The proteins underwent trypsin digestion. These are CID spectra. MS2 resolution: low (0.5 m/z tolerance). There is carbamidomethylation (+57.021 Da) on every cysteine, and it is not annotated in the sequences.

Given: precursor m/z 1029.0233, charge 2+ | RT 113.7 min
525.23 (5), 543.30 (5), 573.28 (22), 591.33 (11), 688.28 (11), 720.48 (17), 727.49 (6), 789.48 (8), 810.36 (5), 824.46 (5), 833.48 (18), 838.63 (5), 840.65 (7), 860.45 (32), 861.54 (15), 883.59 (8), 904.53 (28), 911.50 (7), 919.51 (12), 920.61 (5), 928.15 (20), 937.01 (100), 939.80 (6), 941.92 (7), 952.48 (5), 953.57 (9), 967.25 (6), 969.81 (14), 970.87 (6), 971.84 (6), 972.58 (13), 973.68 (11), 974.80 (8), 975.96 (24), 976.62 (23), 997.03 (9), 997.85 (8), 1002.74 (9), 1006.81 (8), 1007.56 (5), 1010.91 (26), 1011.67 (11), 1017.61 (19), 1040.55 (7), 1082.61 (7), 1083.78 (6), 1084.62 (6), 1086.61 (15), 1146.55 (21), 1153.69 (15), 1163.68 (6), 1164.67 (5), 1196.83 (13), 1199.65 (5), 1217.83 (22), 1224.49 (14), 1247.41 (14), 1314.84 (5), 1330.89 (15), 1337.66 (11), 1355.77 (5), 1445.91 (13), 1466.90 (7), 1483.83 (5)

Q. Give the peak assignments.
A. 591.33 is y6 | 720.48 is y7 | 833.48 is y8 | 904.53 is y9 | 1017.61 is y10 | 1146.55 is y11 | 1217.83 is y12 | 1330.89 is y13 | 1445.91 is y14 | 937.01 is y18²⁺ | 972.58 is y19²⁺ | 727.49 is b7 | 840.65 is b8 | 911.50 is b9 | 1040.55 is b10 | 1153.69 is b11 | 1224.49 is b12 | 1337.66 is b13 | 1466.90 is b14 | 573.28 is y6-H2O | 1199.65 is y12-H2O | 883.59 is a9

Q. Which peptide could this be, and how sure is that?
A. IAPDSQDLAEIAIESANTAK
How sure: high, 99%